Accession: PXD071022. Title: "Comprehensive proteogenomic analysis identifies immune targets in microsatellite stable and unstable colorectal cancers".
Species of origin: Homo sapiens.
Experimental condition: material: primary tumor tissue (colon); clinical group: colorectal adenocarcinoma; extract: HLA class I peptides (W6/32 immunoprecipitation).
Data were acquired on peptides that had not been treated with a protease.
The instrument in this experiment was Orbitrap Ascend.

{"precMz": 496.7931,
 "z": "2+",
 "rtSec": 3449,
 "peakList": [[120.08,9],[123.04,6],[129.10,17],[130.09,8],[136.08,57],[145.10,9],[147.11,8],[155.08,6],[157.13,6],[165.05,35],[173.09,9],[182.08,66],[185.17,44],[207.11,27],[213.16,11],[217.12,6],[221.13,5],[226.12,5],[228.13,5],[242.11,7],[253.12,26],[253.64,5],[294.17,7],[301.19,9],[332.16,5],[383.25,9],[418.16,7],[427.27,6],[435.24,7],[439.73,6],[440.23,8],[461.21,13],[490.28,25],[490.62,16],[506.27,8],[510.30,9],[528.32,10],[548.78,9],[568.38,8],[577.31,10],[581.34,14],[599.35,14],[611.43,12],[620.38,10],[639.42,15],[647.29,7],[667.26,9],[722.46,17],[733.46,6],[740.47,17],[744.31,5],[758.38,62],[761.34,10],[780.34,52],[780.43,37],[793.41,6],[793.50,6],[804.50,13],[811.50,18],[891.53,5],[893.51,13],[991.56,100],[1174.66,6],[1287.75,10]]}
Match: VLKNLATAY, confident
Formula: C46H77N11O13
Theoretical neutral mass: 991.5702 Da
Precursor error: +1.4 ppm
Backbone bonds with an ion: 6 of 8
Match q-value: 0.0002
Protein match: Programmed cell death 6-interacting protein (PDCD6IP, Q8WUM4)
Residues whose order the peaks leave open: K3-L5
Fragment ions:
182.08  y1
136.08  Imm-Y
185.17  a2
780.43  y7
253.12  y2
811.50  b8
740.47  b7
722.46  b7-H2O
639.42  b6
893.51  y8
611.43  a6
213.16  b2
568.38  b5
793.50  b8-H2O
427.27  internal KNLA